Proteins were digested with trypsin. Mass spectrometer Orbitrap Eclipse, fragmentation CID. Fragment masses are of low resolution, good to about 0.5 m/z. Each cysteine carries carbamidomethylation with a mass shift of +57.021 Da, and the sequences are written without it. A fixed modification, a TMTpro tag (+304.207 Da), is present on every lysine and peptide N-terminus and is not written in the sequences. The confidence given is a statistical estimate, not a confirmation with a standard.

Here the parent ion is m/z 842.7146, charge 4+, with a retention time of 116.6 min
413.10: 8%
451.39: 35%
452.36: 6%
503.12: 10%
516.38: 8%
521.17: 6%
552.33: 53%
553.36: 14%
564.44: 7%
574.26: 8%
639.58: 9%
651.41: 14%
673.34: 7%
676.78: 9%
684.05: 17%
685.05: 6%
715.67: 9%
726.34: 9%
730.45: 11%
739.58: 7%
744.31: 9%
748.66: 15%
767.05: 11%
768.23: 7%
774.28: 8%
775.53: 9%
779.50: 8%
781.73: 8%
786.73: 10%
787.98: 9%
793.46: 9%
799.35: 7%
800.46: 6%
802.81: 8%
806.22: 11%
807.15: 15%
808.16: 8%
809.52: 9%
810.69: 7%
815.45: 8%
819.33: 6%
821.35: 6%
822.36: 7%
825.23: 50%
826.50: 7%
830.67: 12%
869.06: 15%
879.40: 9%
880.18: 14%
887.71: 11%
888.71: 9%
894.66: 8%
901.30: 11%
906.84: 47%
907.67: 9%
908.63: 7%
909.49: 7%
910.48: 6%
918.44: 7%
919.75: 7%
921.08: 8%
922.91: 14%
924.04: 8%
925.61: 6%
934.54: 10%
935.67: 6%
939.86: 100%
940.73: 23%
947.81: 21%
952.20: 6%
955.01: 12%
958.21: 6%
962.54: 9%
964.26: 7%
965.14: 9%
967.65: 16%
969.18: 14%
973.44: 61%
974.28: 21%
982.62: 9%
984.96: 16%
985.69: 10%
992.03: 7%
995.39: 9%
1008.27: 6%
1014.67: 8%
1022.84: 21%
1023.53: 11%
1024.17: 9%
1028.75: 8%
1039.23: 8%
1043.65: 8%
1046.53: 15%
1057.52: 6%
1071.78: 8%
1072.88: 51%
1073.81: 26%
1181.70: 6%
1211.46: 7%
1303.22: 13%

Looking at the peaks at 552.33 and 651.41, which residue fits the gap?
Gap of 99.08 observed, consistent with residue mass 99.07 for valine (V).

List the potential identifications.
VPTLLQHLASMDFSTVVSEEDLVTK (prob. 99%)

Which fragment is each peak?
451.39 y1, 452.36 y1 M+1, 552.33 y2, 553.36 y2 M+1, 639.58 b9²⁺, 651.41 y3, 748.66 b11²⁺, 806.22 b12²⁺ or y12²⁺, 922.91 b14²⁺ or y22³⁺, 973.44 b15²⁺, 1072.88 b17²⁺

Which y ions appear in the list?
y1, y2 and y3.